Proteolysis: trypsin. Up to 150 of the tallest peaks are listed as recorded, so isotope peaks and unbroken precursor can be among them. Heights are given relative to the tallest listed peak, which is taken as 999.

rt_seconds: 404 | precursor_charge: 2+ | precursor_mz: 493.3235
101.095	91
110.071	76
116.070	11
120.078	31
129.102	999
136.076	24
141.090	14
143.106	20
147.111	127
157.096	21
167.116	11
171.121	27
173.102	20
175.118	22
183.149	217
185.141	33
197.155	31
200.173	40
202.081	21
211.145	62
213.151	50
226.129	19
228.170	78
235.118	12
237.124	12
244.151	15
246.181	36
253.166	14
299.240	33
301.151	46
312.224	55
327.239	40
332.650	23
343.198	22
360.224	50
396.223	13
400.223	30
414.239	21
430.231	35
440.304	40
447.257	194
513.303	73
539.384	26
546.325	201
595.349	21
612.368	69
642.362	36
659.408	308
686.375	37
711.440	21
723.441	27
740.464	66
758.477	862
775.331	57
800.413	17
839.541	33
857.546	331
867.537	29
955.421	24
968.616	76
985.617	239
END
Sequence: KVVLVSNVK
ID confidence: 99%
Lower-ranked matches: -
Chemical formula: C45H84N12O12
Intensity explained: 68%
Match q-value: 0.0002
Observed mass: 984.632 Da
Interpreted peaks:
* 129.102 = y1-H2O
* 758.477 = y7
* 857.546 = y8
* 659.408 = y6
* 546.325 = y5
* 447.257 = y4
* 147.111 = y1
* 228.170 = b2
* 740.464 = b7
* 211.145 = b2-NH3
* 360.224 = y3
* 301.151 = int. VSN
* 327.239 = b3
* 200.173 = a2
* 246.181 = y2
* 430.231 = y4-NH3
* 839.541 = b8
* 723.441 = b7-NH3
* 343.198 = y3-NH3
* 202.081 = int. SN